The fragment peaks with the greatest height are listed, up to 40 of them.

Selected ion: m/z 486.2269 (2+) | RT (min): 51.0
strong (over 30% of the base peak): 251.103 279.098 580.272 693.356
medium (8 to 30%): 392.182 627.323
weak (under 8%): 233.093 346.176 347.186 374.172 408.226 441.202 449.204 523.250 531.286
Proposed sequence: DYLGDFNK
Certainty: fairly confident, 95%
Modifications: none; Elemental formula: C44H62N10O15; Calculated monoisotopic mass: 970.4396 Da; Error: -0.4 ppm; Explained intensity: 93%; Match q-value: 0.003; Species: Plasmodium falciparum; Observed mass: 970.439 Da; Order taken from the database: D1-Y2, F6-K8
What each peak is:
| m/z | ion |
|---|---|
| 408.226 | y3+ |
| 523.250 | y4+ |
| 580.272 | y5+ |
| 693.356 | y6+ |
| 347.186 | y6++ |
| 279.098 | b2+ |
| 392.182 | b3+ |
| 449.204 | b4+ |
| 374.172 | b3-H2O+ |
| 251.103 | a2+ |

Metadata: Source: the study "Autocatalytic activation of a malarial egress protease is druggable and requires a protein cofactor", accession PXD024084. The sample is from Plasmodium falciparum 3D7. Recorded for this sample: material: schizonts (in human erythrocytes); extract: anti-HA immunoprecipitate, SDS-PAGE gel band; fraction: gel band J. For digestion, trypsin was used. Instrument: Orbitrap Fusion Lumos, CID.